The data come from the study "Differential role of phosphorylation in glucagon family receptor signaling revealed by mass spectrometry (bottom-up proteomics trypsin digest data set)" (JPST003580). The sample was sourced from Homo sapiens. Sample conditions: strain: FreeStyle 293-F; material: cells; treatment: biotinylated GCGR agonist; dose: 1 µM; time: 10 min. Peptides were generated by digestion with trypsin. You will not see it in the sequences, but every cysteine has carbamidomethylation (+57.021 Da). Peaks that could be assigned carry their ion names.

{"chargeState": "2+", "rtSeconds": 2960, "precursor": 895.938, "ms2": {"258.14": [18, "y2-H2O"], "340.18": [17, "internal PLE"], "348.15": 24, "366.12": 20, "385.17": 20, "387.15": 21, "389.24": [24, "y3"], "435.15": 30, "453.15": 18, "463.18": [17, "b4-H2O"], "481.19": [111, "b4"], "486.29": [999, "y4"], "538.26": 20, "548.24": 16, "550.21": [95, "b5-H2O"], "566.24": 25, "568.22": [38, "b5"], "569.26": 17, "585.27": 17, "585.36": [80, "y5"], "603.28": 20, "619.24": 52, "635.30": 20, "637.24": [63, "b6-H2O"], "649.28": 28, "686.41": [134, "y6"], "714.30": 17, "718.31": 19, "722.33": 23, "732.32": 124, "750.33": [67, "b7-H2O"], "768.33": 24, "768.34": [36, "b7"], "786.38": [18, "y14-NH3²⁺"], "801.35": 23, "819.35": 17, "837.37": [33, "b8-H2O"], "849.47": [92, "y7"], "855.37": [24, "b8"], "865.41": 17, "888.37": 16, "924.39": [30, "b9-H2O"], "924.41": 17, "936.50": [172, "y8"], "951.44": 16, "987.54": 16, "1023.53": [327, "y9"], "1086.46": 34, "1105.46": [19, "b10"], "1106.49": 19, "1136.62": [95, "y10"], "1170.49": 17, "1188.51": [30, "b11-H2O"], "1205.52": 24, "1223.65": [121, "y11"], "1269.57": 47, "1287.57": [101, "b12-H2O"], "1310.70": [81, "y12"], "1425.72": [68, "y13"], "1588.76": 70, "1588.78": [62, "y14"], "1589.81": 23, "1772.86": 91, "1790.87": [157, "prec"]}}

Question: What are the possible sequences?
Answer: TTYDSSLSSYTVPLEK [99%]

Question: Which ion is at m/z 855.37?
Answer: The annotation at m/z 855.37 is b8, which stands for the first 8 residues (TTYDSSLS), charge 1+.

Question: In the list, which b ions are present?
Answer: b4, b5, b7, b8 and b10.